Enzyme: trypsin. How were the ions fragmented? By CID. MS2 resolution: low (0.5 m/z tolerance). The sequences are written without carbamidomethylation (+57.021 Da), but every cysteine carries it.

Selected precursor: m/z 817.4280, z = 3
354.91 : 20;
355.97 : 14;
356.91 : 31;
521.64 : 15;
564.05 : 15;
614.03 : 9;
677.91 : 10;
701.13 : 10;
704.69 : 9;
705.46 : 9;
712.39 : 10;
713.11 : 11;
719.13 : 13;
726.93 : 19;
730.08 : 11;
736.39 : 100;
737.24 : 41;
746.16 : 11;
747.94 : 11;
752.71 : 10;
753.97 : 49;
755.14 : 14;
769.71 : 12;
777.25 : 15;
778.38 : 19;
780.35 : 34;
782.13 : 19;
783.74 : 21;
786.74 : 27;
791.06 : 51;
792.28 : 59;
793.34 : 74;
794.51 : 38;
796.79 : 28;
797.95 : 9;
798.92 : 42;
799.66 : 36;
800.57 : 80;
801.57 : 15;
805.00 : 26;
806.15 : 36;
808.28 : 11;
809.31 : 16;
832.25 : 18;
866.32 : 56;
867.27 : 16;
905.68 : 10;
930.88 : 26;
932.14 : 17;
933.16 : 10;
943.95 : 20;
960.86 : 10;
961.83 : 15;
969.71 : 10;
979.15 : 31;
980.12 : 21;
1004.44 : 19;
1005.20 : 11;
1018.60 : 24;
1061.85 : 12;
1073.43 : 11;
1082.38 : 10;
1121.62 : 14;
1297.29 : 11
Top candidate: none found
Precursor neutral mass: 2449.262 Da